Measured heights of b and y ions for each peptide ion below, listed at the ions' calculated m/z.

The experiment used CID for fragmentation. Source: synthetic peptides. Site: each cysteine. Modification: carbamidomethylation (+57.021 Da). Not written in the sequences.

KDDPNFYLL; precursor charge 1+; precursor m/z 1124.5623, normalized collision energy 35
359.16/11 [b3],
408.25/1 [y3],
456.21/1 [b4],
555.32/2 [y4],
570.25/5 [b5],
669.36/4 [y5],
717.32/25 [b6],
766.41/85 [y6],
880.38/52 [b7],
881.44/6 [y7],
993.47/100 [b8],
996.47/1 [y8]

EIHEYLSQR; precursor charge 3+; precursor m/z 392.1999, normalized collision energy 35
152.09/1 [y2^2],
175.12/6 [y1],
195.61/5 [y3^2],
243.13/1 [b2],
252.15/1 [y4^2],
255.12/1 [b4^2],
303.18/5 [y2],
333.68/1 [y5^2],
336.65/1 [b5^2],
380.19/100 [b3],
390.21/4 [y3],
398.20/1 [y6^2],
466.73/1 [y7^2],
500.74/1 [b8^2],
503.29/1 [y4],
509.24/1 [b4],
666.36/1 [y5],
672.30/1 [b5],
785.38/1 [b6],
872.41/1 [b7]

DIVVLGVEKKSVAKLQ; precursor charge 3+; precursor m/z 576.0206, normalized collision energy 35
229.12/12 [b2],
230.15/1 [y4^2],
260.16/2 [y2],
323.20/1 [y6^2],
328.19/13 [b3],
387.25/2 [y7^2],
388.26/1 [y3],
427.26/10 [b4],
451.30/10 [y8^2],
459.29/6 [y4],
477.29/1 [b9^2],
515.82/3 [y9^2],
540.34/5 [b5],
541.33/2 [b10^2],
558.36/5 [y5],
565.35/6 [y10^2],
593.86/44 [y11^2],
597.36/2 [b6],
634.38/1 [b12^2],
645.39/10 [y6],
650.40/45 [y12^2],
696.43/2 [b7],
699.94/34 [y13^2],
733.95/2 [b14^2],
749.47/100 [y14^2],
773.49/2 [y7],
790.49/11 [b15^2],
806.01/1 [y15^2],
825.47/2 [b8],
901.58/1 [y8],
953.57/1 [b9],
1030.63/1 [y9],
1081.66/1 [b10],
1129.69/1 [y10],
1186.72/1 [y11],
1338.80/1 [b13]

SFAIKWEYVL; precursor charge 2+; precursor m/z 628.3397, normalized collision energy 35
231.17/4 [y2],
235.11/7 [b2],
274.17/1 [b5^2],
306.14/8 [b3],
367.21/1 [b6^2],
394.23/5 [y3],
419.23/12 [b4],
511.29/3 [y8^2],
513.26/16 [b8^2],
523.28/1 [y4],
547.32/3 [b5],
562.79/100 [b9^2],
709.36/3 [y5],
733.40/2 [b6],
837.45/11 [y6],
862.45/14 [b7],
950.53/4 [y7],
1021.57/9 [y8],
1025.51/25 [b8],
1124.58/12 [b9]

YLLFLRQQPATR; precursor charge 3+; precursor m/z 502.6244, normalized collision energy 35
174.11/1 [y3^2],
175.12/1 [y1],
222.63/1 [y4^2],
276.17/2 [y2],
277.15/15 [b2],
286.66/1 [y5^2],
347.20/1 [y3],
390.24/5 [b3],
403.75/1 [b6^2],
428.74/3 [y7^2],
444.26/6 [y4],
467.78/1 [b7^2],
485.28/13 [y8^2],
531.81/7 [b8^2],
537.31/2 [b4],
558.82/28 [y9^2],
572.32/1 [y5],
580.33/1 [b9^2],
615.36/100 [y10^2],
615.85/100 [b10^2],
650.39/1 [b5],
666.38/1 [b11^2],
671.90/3 [y11^2],
700.37/1 [y6],
806.49/1 [b6],
934.55/1 [b7],
1062.61/1 [b8]

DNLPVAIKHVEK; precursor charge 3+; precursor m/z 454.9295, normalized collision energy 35
147.11/13 [y1],
188.12/1 [y3^2],
230.08/32 [b2],
276.16/5 [y2],
320.69/3 [y5^2],
343.16/12 [b3],
377.23/10 [y6^2],
412.75/31 [y7^2],
426.25/24 [b8^2],
440.21/56 [b4],
462.29/16 [y8^2],
510.81/100 [y9^2],
512.28/10 [y4],
539.28/5 [b5],
544.32/13 [b10^2],
567.36/84 [y10^2],
608.84/23 [b11^2],
610.32/12 [b6],
624.38/8 [y11^2],
640.38/3 [y5],
723.40/1 [b7],
753.46/2 [y6],
824.50/2 [y7],
923.57/1 [y8],
988.56/1 [b9],
1087.63/1 [b10]

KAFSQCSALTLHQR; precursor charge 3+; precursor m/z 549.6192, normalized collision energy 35
174.11/1 [b3^2],
175.12/9 [y1],
200.14/7 [b2],
220.62/7 [y3^2],
277.16/7 [y4^2],
281.65/4 [b5^2],
303.18/22 [y2],
327.69/14 [y5^2],
347.21/9 [b3],
361.67/6 [b6^2],
384.23/21 [y6^2],
405.18/4 [b7^2],
419.75/8 [y7^2],
434.24/11 [b4],
440.24/70 [y3],
440.70/70 [b8^2],
463.26/6 [y8^2],
497.24/9 [b9^2],
543.28/57 [y9^2],
553.32/6 [y4],
562.30/7 [b5],
604.31/2 [b11^2],
650.82/27 [y11^2],
654.37/85 [y5],
672.84/14 [b12^2],
722.33/9 [b6],
724.36/62 [y12^2],
759.88/100 [y13^2],
767.45/40 [y6],
809.36/8 [b7],
838.49/13 [y7],
880.40/30 [b8],
925.52/7 [y8],
993.48/9 [b9],
1085.55/3 [y9],
1094.53/4 [b10],
1207.61/4 [b11],
1213.61/1 [y10],
1300.64/1 [y11],
1344.67/1 [b12]

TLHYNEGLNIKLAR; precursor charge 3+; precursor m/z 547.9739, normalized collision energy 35
175.12/1 [y1],
176.60/1 [b3^2],
180.12/1 [y3^2],
215.14/3 [b2],
244.17/2 [y4^2],
246.16/2 [y2],
258.13/1 [b4^2],
315.16/1 [b5^2],
352.20/17 [b3],
357.73/7 [y6^2],
359.24/12 [y3],
379.68/1 [b6^2],
408.19/1 [b7^2],
414.28/2 [y7^2],
442.79/14 [y8^2],
464.73/1 [b8^2],
487.34/20 [y4],
507.31/5 [y9^2],
515.26/4 [b4],
521.75/13 [b9^2],
564.33/14 [y10^2],
578.29/1 [b10^2],
600.42/6 [y5],
629.30/1 [b5],
642.34/1 [b11^2],
645.86/100 [y11^2],
698.88/2 [b12^2],
714.39/89 [y12^2],
714.46/89 [y6],
758.35/4 [b6],
770.93/1 [y13^2],
815.37/4 [b7],
827.55/1 [y7],
884.57/3 [y8],
928.45/3 [b8],
1013.61/1 [y9],
1042.50/3 [b9],
1127.65/2 [y10],
1155.58/2 [b10],
1283.67/1 [b11],
1290.72/1 [y11]

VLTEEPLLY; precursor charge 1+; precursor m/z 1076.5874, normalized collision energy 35
295.17/1 [y2],
314.21/1 [b3],
408.25/1 [y3],
443.25/1 [b4],
505.30/38 [y4],
572.29/4 [b5],
634.34/3 [y5],
669.35/2 [b6],
763.39/1 [y6],
782.43/21 [b7],
864.43/3 [y7],
895.51/100 [b8],
977.52/1 [y8]

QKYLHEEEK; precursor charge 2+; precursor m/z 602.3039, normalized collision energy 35
257.16/2 [b2],
267.16/3 [b4^2],
267.62/3 [y4^2],
276.16/49 [y2],
335.69/1 [b5^2],
336.15/3 [y5^2],
400.21/13 [b6^2],
405.20/12 [y3],
420.22/7 [b3],
464.73/100 [b7^2],
474.23/25 [y7^2],
529.25/18 [b8^2],
533.31/10 [b4],
534.24/4 [y4],
538.27/27 [y8^2],
670.37/14 [b5],
671.30/5 [y5],
784.38/3 [y6],
799.41/6 [b6],
928.45/23 [b7],
947.45/2 [y7],
1057.49/12 [b8],
1075.54/9 [y8]